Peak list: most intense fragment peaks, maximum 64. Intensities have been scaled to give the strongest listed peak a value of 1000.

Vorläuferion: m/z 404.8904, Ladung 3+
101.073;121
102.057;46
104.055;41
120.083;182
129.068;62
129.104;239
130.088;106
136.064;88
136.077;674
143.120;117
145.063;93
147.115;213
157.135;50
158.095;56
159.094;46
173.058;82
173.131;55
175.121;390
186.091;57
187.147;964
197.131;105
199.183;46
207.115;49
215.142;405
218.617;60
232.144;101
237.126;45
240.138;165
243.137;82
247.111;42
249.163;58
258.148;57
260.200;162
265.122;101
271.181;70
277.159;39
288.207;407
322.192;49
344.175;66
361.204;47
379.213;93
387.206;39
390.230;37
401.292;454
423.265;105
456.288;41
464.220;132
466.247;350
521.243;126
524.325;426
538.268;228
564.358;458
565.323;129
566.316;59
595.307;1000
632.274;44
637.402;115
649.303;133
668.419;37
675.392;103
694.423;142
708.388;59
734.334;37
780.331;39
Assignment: KN[Deamidated]GYGQYLLR - 98%
Elemental formula: C55H85N15O16 | Explained intensity: 31% | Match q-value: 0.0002 | Precursor neutral mass: 1211.649 Da | Residues whose order the peaks leave open: K1-Y4
Ion assignments: 175.12: y1 +R; 288.21: y2 +L; 401.29: y3 +L; 564.36: y4 +Y; 464.22: b4; 521.24: b5 +G; 649.30: b6 +Q; 158.10: y1-NH3; 271.18: y2-NH3; 675.39: y5-NH3; 632.27: b6-NH3; 101.07: immonium Q; 136.08: immonium Y

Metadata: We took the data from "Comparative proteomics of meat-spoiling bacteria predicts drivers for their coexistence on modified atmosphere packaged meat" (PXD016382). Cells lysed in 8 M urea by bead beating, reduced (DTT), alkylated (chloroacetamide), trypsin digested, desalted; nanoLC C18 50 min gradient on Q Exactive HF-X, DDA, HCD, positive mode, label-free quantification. Digestion enzyme: trypsin. Instrument and fragmentation method: Q Exactive HF-X, HCD.